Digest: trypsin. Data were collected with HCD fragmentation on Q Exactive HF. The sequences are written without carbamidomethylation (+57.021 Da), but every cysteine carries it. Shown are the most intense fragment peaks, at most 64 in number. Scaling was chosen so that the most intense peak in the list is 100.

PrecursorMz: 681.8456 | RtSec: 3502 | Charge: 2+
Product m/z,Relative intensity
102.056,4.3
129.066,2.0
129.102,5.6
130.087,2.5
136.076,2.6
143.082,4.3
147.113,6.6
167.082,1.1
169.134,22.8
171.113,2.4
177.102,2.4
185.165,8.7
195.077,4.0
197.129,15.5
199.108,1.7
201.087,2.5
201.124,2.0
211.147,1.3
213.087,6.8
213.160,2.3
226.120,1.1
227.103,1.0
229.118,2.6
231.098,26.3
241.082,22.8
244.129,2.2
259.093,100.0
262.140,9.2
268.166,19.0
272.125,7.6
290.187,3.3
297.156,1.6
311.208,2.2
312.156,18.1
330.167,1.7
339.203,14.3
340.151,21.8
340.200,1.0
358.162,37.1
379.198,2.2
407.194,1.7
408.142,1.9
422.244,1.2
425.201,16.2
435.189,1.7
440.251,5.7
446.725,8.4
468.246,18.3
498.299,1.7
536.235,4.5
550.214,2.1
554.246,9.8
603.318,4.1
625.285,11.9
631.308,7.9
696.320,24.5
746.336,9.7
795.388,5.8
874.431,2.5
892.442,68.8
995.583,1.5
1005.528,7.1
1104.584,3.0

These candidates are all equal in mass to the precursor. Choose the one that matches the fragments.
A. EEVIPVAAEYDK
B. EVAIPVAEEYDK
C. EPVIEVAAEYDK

A, namely EEVIPVAAEYDK. b and y ions with a match: 12 for A, 5 for B and 8 for C.

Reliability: confident
Interpreted peaks: 259.093: b2, 892.442: y8, 358.162: b3, 231.098: a2, 696.320: y6, 169.134: internal-PV-CO, 241.082: b2-H2O, 340.151: b3-H2O, 268.166: internal-PVA, 468.246: internal-PVAAE, 425.201: y3, 197.129: internal-PV, 339.203: internal-PVAA, 625.285: y5, 554.246: y4, 262.140: y2, 185.165: internal-VI-CO, 446.725: y8++, 631.308: internal-PVAAEY, 272.125: internal-AAE, 1005.528: y9, 147.113: y1, 795.388: y7, 129.102: y1-H2O, 536.235: y4-H2O, 143.082: internal-AA, 102.056: a1, 136.076: imm. Y, 229.118: internal-EV, 201.087: internal-AE, 130.087: y1-NH3, 874.431: y8-H2O, 171.113: internal-VA, 213.160: internal-VI, 244.129: y2-H2O, 201.124: internal-EV-CO, 408.142: internal-EYD, 435.189: internal-AAEY, 407.194: y3-H2O, 330.167: a3